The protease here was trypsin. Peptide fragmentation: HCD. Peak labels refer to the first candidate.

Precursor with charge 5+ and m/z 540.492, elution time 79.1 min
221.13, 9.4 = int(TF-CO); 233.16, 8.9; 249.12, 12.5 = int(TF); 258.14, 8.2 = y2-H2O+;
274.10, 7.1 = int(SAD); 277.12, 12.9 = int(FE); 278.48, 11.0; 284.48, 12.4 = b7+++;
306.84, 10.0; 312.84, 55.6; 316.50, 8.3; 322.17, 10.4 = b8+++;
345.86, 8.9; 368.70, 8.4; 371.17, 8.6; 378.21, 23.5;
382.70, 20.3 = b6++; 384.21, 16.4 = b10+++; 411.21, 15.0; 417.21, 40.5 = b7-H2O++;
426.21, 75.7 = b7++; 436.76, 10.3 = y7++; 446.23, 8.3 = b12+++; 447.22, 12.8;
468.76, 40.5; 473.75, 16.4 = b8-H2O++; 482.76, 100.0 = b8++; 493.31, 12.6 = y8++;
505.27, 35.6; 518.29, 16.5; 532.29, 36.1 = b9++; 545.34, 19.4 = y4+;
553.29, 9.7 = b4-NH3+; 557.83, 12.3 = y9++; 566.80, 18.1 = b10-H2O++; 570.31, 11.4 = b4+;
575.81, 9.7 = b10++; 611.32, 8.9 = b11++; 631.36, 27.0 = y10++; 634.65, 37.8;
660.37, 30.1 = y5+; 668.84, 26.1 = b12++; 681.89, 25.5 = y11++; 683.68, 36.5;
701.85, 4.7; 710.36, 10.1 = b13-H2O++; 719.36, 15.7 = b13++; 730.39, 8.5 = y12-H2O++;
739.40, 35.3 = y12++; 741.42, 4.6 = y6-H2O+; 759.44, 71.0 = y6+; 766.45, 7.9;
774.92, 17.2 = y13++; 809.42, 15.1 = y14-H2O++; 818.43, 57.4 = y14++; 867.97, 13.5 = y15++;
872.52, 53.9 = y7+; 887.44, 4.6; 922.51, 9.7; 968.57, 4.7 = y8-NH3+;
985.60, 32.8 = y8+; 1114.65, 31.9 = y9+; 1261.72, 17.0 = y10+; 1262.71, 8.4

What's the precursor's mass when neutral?
2697.424 Da, i.e. (m/z − 1.00728) × 5.

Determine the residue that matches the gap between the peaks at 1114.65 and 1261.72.
A difference of 147.07 is observed; it matches phenylalanine (F), residue mass 147.07.

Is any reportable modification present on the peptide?
Yes, carbamylation on the N-terminus.

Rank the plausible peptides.
[+43.0058]-RRVDGHSLVSADTFELLVDRLEK
Certainty: firm, 99%

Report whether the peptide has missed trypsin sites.
3, after R1, R2 and R20.

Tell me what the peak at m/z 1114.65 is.
The ion observed at m/z 1114.65 is y9+. It represents the last 9 residues (ELLVDRLEK), charge 1+.

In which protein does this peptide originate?
Bromodomain and PHD finger-containing protein 3 (BRPF3, Q9ULD4), residues 171 to 193.

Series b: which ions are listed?
b4, b6, b7, b8, b9, b10, b11, b12 and b13.